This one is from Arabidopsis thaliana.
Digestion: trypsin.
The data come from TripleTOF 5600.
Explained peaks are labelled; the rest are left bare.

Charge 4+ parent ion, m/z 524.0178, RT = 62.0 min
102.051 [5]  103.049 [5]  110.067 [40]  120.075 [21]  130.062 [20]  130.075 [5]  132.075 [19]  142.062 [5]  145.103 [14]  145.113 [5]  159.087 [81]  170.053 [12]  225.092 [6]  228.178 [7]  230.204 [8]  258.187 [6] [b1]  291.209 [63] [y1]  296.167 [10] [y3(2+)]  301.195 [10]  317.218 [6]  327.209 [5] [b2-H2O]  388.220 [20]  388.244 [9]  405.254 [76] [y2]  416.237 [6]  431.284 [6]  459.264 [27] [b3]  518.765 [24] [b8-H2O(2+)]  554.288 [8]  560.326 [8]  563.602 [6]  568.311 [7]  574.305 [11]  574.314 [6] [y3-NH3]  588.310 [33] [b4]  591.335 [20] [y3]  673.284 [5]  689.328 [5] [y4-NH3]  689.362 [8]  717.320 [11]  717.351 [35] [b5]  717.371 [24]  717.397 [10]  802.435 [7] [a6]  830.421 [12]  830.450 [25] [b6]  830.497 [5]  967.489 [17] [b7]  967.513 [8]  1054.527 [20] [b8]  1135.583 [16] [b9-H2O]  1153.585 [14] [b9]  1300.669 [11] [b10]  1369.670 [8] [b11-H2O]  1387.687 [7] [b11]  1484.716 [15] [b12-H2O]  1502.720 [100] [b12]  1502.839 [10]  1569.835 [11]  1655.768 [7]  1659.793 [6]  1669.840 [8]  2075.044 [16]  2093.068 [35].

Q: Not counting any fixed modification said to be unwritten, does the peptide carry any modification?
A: Yes. Modification(s): an iTRAQ 4-plex tag on the N-terminus and an iTRAQ 4-plex tag on K15.

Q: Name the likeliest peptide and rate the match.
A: [+144.1021]-LSNEELHSVFSDWNK[+144.1021]
Conf.: 99%

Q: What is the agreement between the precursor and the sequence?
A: Compared with the calculated m/z (524.0190), the error amounts to -2.3 ppm.